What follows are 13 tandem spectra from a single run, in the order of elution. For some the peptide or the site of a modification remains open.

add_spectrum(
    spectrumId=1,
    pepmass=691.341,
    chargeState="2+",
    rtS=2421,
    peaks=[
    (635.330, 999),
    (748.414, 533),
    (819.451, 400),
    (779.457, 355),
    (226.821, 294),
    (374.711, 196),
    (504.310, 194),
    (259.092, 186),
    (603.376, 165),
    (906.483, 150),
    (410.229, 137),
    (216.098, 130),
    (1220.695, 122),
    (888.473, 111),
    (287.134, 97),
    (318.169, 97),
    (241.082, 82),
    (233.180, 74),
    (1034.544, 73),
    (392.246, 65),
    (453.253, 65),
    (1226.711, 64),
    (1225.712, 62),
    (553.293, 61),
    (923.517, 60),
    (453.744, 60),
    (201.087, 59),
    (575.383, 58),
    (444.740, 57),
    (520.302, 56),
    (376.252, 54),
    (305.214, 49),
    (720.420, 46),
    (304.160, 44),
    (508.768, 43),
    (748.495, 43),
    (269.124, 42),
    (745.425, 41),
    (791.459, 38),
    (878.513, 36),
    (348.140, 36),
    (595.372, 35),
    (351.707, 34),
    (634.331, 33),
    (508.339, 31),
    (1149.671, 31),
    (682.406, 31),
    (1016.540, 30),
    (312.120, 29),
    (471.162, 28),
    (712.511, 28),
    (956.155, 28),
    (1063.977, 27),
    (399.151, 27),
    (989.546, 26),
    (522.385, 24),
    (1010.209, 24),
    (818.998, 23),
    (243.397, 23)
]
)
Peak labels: y3 348.140 | b1 392.246 | b2 520.302 | b3 635.330 | b4 748.414 | b5 819.451 | b6 906.483 | b7 1034.544 | y2-H2O 259.092 | b6-H2O 888.473 | b7-H2O 1016.540 | a4 720.420 | a5 791.459 | internal AE 201.087 | internal SQ 216.098 | internal ASQ-H2O 269.124 | internal ASQ 287.134 | tag ion 305.214
Putative peptide: (+304.21)-SQDLASQAEE (very high)
PTMs: a TMTpro tag on the N-terminus | Elemental formula: C50[13C]7H93N13[15N]2O24 | Share of listed intensity explained: 51% | Neutral mass: 1380.667 Da | Specificity: one end was not made by the enzyme

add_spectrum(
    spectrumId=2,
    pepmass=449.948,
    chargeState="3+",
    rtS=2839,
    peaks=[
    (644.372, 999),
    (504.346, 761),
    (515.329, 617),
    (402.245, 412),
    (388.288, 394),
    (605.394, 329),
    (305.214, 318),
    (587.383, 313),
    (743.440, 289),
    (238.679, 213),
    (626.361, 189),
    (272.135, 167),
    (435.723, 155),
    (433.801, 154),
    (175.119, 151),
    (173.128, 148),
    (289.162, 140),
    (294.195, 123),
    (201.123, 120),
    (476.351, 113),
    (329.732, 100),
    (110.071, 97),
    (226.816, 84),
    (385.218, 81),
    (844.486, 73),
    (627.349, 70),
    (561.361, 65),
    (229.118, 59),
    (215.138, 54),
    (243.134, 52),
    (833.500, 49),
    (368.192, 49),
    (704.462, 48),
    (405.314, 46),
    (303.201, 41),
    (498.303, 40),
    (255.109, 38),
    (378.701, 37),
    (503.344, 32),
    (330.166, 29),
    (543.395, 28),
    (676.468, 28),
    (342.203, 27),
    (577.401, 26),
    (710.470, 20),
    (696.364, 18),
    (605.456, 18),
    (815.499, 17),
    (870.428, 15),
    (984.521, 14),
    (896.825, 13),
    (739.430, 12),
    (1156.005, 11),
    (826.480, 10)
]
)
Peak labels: y1 175.119 | y2 289.162 | y3 402.245 | y4 515.329 | y5 644.372 | y6 743.440 | y7 844.486 | b2 504.346 | b3 605.394 | b3^2+ 303.201 | b4 704.462 | b5 833.500 | y2-NH3 272.135 | y3-NH3 385.218 | y4-NH3 498.303 | y5-H2O 626.361 | y5-NH3 627.349 | y7-H2O 826.480 | b3-H2O 587.383 | b3-H2O^2+ 294.195 | b5-H2O 815.499 | a1 405.314 | a2 476.351 | a3 577.401 | a4 676.468 | internal TV-CO 173.128 | internal TV 201.123 | internal EL-CO 215.138 | internal VE 229.118 | internal EL 243.134 | internal TVE 330.166 | internal VEL 342.203 | tag ion 305.214
Putative peptide: K(+304.21)ATVELLNR (high)
PTMs: a TMTpro tag on K1 | Elemental formula: C53[13C]7H107N15[15N]2O17 | Share of listed intensity explained: 79% | Neutral mass: 1346.822 Da

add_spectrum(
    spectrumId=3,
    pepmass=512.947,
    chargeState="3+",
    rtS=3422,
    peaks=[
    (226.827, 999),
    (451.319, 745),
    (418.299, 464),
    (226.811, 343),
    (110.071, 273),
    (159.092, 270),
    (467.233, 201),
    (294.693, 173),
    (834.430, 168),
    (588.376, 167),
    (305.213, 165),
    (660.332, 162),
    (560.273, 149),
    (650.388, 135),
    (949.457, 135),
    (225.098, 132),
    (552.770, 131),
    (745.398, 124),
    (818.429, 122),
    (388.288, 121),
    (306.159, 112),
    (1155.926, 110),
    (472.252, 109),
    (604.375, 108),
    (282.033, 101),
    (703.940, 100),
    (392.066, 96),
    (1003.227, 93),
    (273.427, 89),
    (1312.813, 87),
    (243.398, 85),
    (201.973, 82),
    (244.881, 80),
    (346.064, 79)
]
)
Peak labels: y1 451.319 | y2 588.376 | y2^2+ 294.693 | y4 818.429 | y5^2+ 467.233 | y6^2+ 560.273 | b1 418.299 | b2 604.375 | b4 834.430 | b5 949.457 | immonium H 110.071 | immonium W 159.092 | tag ion 305.213
Putative peptide: (+304.21)-LWN(+0.98)DDHK(+304.21) (very high)
PTMs: a TMTpro tag on the N-terminus, deamidation on N3 and a TMTpro tag on K7 | Elemental formula: C57[13C]14H107N13[15N]4O20 | Share of listed intensity explained: 48% | Neutral mass: 1535.819 Da

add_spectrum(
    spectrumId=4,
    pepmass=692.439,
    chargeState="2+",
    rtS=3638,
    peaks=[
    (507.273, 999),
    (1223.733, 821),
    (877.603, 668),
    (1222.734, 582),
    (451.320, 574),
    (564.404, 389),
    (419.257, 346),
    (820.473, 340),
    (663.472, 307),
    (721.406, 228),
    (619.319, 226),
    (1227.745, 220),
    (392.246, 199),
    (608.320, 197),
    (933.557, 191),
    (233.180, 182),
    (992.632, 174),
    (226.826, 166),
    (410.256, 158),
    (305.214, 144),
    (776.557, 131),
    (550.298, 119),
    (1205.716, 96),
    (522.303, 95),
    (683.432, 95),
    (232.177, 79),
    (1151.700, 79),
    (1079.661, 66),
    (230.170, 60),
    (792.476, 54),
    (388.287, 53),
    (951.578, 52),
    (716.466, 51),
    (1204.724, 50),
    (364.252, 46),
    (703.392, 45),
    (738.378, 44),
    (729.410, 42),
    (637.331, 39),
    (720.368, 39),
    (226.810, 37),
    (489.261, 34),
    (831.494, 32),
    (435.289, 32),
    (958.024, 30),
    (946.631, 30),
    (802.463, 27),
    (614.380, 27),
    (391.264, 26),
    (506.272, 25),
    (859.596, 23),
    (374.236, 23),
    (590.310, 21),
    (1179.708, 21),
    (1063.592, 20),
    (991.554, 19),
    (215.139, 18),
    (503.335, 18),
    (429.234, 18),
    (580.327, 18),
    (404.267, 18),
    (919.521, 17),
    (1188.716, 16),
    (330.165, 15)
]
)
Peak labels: y1 451.320 | y2 564.404 | y3 663.472 | y4 776.557 | y5 877.603 | y6 992.632 | b1 392.246 | b2 507.273 | b3 608.320 | b4 721.406 | b5 820.473 | b6 933.557 | y5-H2O 859.596 | b2-H2O 489.261 | b3-H2O 590.310 | b4-H2O 703.392 | b5-H2O 802.463 | a1 364.252 | a3 580.327 | a5 792.476 | precursor-H2O^2+ 683.432 | internal TI 215.139 | internal N(+0.98)TI 330.165 | internal N(+0.98)TIV 429.234 | tag ion 305.214
Putative peptide: (+304.21)-SN(+0.98)TIVLK(+304.21) (very high)
PTMs: a TMTpro tag on the N-terminus, deamidation on N2 and a TMTpro tag on K7 | Elemental formula: C50[13C]14H112N10[15N]4O18 | Share of listed intensity explained: 55% | Neutral mass: 1382.863 Da

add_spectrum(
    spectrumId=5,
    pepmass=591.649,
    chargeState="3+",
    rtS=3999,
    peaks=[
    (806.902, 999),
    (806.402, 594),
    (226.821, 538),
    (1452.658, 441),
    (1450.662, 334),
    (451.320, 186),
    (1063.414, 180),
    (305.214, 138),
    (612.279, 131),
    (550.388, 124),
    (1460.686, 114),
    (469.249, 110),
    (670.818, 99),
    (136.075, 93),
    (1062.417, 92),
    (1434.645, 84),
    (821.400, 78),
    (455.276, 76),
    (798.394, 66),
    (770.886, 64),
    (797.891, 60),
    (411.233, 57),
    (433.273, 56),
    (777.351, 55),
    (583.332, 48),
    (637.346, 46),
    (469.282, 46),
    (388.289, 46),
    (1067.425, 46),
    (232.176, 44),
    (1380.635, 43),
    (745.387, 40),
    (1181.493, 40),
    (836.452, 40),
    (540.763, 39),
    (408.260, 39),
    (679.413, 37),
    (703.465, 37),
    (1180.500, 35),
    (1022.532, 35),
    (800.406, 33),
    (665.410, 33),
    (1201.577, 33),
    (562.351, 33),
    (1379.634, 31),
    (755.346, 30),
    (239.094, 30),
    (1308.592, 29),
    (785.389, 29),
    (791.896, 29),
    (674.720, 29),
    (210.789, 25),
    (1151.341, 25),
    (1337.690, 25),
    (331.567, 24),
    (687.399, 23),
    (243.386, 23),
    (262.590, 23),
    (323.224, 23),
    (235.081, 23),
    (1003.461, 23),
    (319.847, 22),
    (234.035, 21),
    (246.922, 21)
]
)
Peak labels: y1 451.320 | y2 550.388 | y3 687.399 | y5^2+ 469.249 | y9 1337.690 | b5 836.452 | a1 408.260 | immonium Y 136.075 | tag ion 305.214
Putative peptide: (+304.21)-MTGLESYDVK(+304.21) and a sodium ion in place of a proton (+21.982 Da), position not fixed by the fragments (low)
Neutral mass: 1771.925 Da

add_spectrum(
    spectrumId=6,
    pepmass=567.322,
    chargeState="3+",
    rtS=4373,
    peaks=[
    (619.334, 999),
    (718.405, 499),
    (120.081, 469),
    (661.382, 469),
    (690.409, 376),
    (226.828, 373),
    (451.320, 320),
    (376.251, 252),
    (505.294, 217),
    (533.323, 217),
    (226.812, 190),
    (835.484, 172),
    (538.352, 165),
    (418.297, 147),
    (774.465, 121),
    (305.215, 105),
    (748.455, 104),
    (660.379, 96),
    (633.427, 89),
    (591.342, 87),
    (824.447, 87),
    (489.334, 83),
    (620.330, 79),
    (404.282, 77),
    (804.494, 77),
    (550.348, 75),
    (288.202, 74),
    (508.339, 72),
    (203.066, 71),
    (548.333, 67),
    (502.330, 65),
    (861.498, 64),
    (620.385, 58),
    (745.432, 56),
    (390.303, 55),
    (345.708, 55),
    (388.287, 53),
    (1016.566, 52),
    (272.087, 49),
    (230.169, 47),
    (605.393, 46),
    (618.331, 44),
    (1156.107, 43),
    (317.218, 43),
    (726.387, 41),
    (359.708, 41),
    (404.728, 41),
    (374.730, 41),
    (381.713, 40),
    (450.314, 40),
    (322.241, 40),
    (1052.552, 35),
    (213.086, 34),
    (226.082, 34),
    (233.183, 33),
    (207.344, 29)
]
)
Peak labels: y1 451.320 | y2 538.352 | y4 748.455 | y4^2+ 374.730 | y5 835.484 | b1 376.251 | b2 505.294 | b3 619.334 | b4 718.405 | y3-H2O 633.427 | y3-H2O^2+ 317.218 | a3 591.342 | a4 690.409 | immonium F 120.081 | tag ion 305.215
Putative peptide: (+304.21)-AENVFSD(-18.01)LSK(+304.21) (low); else (+304.21)-AENVFSDLS(-18.01)K(+304.21) (very low)
Neutral mass: 1698.944 Da

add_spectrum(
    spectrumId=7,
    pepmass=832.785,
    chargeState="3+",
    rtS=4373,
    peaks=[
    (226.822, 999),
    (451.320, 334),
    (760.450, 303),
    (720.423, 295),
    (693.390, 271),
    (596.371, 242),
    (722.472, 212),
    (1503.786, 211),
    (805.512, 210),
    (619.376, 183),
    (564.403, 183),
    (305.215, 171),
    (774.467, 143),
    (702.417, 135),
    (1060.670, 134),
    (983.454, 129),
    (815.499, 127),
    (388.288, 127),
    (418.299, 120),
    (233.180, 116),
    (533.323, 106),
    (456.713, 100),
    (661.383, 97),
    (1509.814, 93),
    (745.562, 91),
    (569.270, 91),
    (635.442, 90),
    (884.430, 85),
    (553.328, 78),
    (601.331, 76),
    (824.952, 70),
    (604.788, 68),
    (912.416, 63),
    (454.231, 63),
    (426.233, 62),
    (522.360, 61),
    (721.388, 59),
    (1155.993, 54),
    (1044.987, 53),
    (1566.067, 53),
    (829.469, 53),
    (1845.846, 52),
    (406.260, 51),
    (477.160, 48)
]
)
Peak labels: y1 451.320 | y2 564.403 | y3 635.442 | y4 722.472 | y7 1060.670 | b1 406.260 | b2 553.328 | b5 912.416 | b5^2+ 456.713 | b6 983.454 | b8^2+ 569.270 | b9^2+ 604.788 | a5 884.430 | internal PLQS 426.233 | internal PGAVE 454.231 | tag ion 305.215
Putative peptide: (+304.21)-TFC(+47.98)AHAPGAVEPLQSAIK(+304.21) (high)
PTMs: a TMTpro tag on the N-terminus, trioxidation on C3 and a TMTpro tag on K18 | Elemental formula: C98[13C]14H180N24[15N]4O33S | Share of listed intensity explained: 30% | Neutral mass: 2495.333 Da

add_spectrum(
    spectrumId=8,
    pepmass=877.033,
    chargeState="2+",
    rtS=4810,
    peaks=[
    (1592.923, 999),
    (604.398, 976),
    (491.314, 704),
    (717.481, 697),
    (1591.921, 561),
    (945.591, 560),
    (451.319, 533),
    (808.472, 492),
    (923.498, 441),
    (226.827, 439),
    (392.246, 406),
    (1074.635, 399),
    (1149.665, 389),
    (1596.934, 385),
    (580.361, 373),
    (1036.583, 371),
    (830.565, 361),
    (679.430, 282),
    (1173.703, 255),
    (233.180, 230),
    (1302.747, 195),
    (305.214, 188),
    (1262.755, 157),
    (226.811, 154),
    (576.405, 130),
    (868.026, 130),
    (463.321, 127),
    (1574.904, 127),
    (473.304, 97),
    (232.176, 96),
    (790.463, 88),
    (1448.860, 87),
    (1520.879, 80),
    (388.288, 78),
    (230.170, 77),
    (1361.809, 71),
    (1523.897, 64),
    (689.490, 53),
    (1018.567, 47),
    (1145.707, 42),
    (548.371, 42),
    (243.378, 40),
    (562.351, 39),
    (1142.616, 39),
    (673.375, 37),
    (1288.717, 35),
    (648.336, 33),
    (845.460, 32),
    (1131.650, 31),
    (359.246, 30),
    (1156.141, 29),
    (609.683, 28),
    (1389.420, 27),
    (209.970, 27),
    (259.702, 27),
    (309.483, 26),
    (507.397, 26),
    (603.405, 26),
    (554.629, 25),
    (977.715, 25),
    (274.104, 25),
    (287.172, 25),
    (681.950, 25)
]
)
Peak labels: y1 451.319 | y2 580.361 | y3 679.430 | y4 808.472 | y5 923.498 | y6 1036.583 | y7 1149.665 | y8 1262.755 | y9 1361.809 | b1 392.246 | b2 491.314 | b3 604.398 | b4 717.481 | b5 830.565 | b6 945.591 | b7 1074.635 | b8 1173.703 | b9 1302.747 | y2-H2O 562.351 | y4-H2O 790.463 | y6-H2O 1018.567 | y7-H2O 1131.650 | b2-H2O 473.304 | a2 463.321 | a3 576.405 | a4 689.490 | a8 1145.707 | precursor-H2O^2+ 868.026 | tag ion 305.214
Putative peptide: (+304.21)-SVILLDEVEK(+304.21) (very high)
PTMs: a TMTpro tag on the N-terminus and a TMTpro tag on K10 | Elemental formula: C67[13C]14H139N13[15N]4O24 | Share of listed intensity explained: 68% | Neutral mass: 1752.051 Da | Specificity: one end was not made by the enzyme

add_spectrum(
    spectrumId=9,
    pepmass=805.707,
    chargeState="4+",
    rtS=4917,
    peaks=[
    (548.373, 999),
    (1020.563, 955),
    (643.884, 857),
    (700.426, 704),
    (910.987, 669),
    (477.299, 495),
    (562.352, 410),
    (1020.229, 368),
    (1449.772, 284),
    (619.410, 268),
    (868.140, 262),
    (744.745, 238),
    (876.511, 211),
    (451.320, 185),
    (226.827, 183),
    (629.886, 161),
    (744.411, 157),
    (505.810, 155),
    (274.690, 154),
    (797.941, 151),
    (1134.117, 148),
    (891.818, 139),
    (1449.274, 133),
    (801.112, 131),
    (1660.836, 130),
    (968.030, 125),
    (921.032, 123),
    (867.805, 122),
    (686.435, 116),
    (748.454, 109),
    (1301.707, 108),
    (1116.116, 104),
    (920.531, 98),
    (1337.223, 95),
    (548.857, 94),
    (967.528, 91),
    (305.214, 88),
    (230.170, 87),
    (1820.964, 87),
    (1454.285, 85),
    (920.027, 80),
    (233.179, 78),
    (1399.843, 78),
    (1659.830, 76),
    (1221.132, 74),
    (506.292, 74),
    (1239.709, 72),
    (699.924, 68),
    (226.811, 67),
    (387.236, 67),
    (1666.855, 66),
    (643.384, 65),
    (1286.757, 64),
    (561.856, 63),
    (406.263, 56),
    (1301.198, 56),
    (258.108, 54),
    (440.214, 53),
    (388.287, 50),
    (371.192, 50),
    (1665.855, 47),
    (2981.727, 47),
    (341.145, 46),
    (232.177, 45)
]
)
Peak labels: y1 451.320 | y2 548.373 | y2^2+ 274.690 | y3 619.410 | y4 748.454 | y6 876.511 | y13^2+ 797.941 | y15 1820.964 | y15^2+ 910.987 | y16^2+ 967.528 | y19^2+ 1134.117 | b1 406.263 | b3^2+ 477.299 | b4^2+ 505.810 | b5^2+ 562.352 | b6 1286.757 | b6^2+ 643.884 | b7 1399.843 | b7^2+ 700.426 | b12^2+ 920.027 | b15^2+ 1116.116 | b19^2+ 1301.198 | internal GAE 258.108 | internal PEGG 341.145 | internal IGAE 371.192 | internal PEGGV 440.214 | tag ion 305.214 | b12^2+ isotope 920.531 | b12^2+ 2nd isotope 921.032 | y16^2+ isotope 968.030 | b19^2+ isotope 1301.707
Putative peptide: (+304.21)-TK(+304.21)DGIYLPEGGVIQEIGAEAPK(+304.21) and a sodium ion in place of a proton (+21.982 Da), position not fixed by the fragments (high)
Neutral mass: 3218.799 Da

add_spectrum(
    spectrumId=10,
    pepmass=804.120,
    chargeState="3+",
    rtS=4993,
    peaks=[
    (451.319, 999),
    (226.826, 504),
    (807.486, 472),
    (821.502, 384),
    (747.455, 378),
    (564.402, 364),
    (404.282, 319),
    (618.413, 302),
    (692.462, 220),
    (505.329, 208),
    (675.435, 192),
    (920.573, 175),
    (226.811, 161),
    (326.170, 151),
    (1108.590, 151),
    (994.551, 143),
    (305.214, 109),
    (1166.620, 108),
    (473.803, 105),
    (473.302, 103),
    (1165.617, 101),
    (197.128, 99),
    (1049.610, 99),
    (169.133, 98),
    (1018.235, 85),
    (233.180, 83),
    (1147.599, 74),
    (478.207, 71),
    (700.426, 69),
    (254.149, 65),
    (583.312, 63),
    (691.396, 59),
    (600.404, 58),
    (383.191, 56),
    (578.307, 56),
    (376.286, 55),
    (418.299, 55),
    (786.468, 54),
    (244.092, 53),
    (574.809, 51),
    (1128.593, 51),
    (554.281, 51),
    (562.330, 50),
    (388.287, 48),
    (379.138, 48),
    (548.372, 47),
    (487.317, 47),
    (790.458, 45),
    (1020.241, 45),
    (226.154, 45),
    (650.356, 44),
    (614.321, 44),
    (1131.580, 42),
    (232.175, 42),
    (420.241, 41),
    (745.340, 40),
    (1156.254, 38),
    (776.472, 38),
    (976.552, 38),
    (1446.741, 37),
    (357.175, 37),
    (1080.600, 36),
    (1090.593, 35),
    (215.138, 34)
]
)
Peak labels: y1 451.319 | y2 564.402 | y3 692.462 | y4 807.486 | y5 920.573 | y6 1049.610 | b1 404.282 | b2 505.329 | b3 618.413 | b4 747.455 | b6 994.551 | b7 1108.590 | b8 1165.617 | y3-NH3 675.435 | y4-NH3 790.458 | b2-H2O 487.317 | b3-H2O 600.404 | b5-H2O 786.468 | b8-H2O 1147.599 | a1 376.286 | a7 1080.600 | internal PV-CO 169.133 | internal PV 197.128 | internal TI 215.138 | internal DQ 244.092 | internal GPV 254.149 | internal PVE 326.170 | internal IDQ 357.175 | internal GPVE 383.191 | internal PVEID 554.281 | tag ion 305.214 | b8 isotope 1166.620
Putative peptide: (+304.21)-VTIEGW(+3.99)NGPVEIDQIK(+304.21) (high)
PTMs: a TMTpro tag on the N-terminus, oxidation to kynurenine on W6 and a TMTpro tag on K16 | Elemental formula: C96[13C]14H178N22[15N]4O33 | Share of listed intensity explained: 67% | Neutral mass: 2409.338 Da

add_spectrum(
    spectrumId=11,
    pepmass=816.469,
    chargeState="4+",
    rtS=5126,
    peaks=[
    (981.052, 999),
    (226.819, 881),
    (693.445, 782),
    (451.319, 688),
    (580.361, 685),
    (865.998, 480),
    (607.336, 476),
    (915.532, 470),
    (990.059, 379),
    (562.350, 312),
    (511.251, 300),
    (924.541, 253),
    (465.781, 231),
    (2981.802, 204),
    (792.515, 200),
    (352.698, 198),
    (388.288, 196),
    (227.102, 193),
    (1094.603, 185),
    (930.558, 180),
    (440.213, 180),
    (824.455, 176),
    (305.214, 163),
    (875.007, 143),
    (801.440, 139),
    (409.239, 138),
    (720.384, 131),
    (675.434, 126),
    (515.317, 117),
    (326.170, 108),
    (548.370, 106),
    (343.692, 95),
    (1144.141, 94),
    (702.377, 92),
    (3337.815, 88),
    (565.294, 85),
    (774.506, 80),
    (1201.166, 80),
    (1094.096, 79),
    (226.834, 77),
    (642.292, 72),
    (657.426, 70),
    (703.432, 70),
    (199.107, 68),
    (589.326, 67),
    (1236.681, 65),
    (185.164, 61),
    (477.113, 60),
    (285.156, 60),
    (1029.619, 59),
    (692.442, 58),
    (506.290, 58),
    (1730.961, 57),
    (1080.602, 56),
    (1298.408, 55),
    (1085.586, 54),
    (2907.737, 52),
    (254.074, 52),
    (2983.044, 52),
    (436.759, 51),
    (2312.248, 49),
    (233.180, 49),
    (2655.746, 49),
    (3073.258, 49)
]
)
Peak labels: none made
Putative peptide: unknown
Neutral mass: 3261.847 Da

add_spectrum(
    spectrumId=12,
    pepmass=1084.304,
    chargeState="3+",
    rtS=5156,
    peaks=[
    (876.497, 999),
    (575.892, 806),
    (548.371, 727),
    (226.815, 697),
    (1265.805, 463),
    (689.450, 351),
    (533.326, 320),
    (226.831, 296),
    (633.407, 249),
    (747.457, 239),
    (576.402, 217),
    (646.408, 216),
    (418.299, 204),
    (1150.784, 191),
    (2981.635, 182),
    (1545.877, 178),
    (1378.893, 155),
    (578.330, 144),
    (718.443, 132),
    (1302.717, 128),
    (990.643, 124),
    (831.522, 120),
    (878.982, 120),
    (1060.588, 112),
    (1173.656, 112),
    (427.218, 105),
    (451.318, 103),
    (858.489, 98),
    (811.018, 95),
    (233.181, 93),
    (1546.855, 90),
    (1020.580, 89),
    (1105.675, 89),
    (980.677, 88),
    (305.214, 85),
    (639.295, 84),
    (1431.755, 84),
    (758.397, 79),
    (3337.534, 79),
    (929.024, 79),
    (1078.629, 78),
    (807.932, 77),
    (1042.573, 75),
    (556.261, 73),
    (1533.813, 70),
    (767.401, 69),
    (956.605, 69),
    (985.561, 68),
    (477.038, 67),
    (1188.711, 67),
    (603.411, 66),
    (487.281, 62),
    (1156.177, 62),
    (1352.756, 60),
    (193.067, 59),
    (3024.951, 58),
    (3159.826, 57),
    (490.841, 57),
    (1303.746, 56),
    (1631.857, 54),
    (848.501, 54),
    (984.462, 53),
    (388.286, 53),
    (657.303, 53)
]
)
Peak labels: y1 451.318 | y2 548.371 | y3 980.677 | y3^2+ 490.841 | y5 1150.784 | y5^2+ 575.892 | y6 1265.805 | y6^2+ 633.407 | y7 1378.893 | b1 418.299 | b2 533.326 | b3 646.408 | b4 747.457 | b5 876.497 | b7 1060.588 | b8 1173.656 | b9 1302.717 | b10 1431.755 | b12 1631.857 | b5-H2O 858.489 | b7-H2O 1042.573 | a5 848.501 | precursor-NH3^3+ 1078.629 | internal EPSI 427.218 | internal PSIEE 556.261 | internal GLK(+304.21) 603.411 | internal N(+0.98)GLK(+304.21) 718.443 | tag ion 305.214
Putative peptide: (+304.21)-IDITEPSIEETVQIIN(+0.98)GLK(+304.21)PK(+304.21) (high)
PTMs: a TMTpro tag on the N-terminus, deamidation on N16, a TMTpro tag on K19 and a TMTpro tag on K21 | Elemental formula: C128[13C]21H251N27[15N]6O45 | Share of listed intensity explained: 59% | Neutral mass: 3249.890 Da

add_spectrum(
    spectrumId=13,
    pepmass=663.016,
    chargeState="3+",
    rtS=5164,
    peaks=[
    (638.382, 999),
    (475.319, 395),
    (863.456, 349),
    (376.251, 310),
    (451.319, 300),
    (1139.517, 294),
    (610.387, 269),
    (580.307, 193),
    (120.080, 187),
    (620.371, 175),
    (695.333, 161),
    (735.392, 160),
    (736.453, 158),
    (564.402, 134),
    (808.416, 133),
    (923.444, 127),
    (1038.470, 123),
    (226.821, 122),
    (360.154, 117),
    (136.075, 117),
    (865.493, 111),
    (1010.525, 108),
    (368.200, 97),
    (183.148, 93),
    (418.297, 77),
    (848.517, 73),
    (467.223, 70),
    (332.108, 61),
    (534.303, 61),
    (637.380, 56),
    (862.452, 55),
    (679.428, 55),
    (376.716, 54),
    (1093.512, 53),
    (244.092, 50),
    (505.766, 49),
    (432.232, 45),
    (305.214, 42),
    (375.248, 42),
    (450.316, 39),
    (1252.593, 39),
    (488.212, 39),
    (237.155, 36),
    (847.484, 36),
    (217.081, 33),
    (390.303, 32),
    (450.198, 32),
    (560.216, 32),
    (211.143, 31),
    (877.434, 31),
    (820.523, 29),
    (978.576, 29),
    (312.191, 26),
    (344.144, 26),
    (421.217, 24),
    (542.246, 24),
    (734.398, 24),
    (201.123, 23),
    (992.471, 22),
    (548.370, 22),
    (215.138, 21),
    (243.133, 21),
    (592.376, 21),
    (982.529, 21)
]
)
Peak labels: y3 467.223 | y4 580.307 | y5 695.333 | y6 808.416 | y7 923.444 | y8 1038.470 | y9 1139.517 | y10 1252.593 | b1 418.297 | b2 475.319 | b3 638.382 | b5 848.517 | y3-NH3 450.198 | b3-H2O 620.371 | a1 390.303 | a3 610.387 | a5 820.523 | internal PI-CO 183.148 | internal PI 211.143 | internal IT 215.138 | internal TD 217.081 | internal PIT 312.191 | internal TDD 332.108 | internal DDL 344.144 | internal PITDD 542.246 | immonium Y 136.075 | tag ion 305.214
Putative peptide: (+304.21)-LGYPITDDLDIYT(+27.99)R (high)
PTMs: a TMTpro tag on the N-terminus and formylation on T13 | Elemental formula: C84[13C]7H140N18[15N]2O29 | Share of listed intensity explained: 54% | Neutral mass: 1986.026 Da

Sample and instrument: Peptides were produced with trypsin as the protease. Acquired on Orbitrap Fusion Lumos.